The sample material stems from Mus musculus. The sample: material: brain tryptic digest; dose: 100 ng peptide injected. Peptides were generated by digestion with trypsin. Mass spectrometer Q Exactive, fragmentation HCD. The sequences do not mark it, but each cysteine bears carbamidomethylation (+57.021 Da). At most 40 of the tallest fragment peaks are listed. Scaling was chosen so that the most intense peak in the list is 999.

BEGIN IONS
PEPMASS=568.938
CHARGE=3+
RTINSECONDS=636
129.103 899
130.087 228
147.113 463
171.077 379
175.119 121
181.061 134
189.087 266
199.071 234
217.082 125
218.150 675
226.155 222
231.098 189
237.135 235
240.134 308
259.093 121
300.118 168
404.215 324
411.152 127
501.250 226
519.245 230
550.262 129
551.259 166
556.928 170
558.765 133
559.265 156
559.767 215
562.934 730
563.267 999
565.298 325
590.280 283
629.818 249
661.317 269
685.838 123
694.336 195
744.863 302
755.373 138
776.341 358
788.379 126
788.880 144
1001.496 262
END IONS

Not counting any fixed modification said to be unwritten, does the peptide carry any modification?
No, there is none to report.

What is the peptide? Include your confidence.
{"ESTEEKPKDAADGEAK": 0.99}

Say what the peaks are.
[(129.103, "y(1)-H2O"), (130.087, "y(1)-NH3"), (147.113, "y(1)"), (189.087, "a(2)"), (199.071, "b(2)-H2O"), (217.082, "b(2)"), (218.150, "y(2)"), (226.155, "internal KP"), (231.098, "internal TE"), (259.093, "internal EE"), (300.118, "b(3)-H2O"), (404.215, "y(4)"), (501.250, "y(10)(2+)"), (519.245, "y(5)"), (562.934, "parent-H2O(3+)"), (563.267, "parent-NH3(3+)"), (565.298, "y(11)(2+)"), (590.280, "y(6)"), (629.818, "y(12)(2+)"), (661.317, "y(7)"), (694.336, "y(13)(2+)"), (744.863, "y(14)(2+)"), (776.341, "y(8)"), (788.379, "y(15)(2+)"), (788.880, "y(15)(2+) 13C"), (1001.496, "y(10)")]

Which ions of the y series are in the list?
y1, y2, y4, y5, y6, y7, y8, y10, y11, y12, y13, y14 and y15.

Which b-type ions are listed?
b2.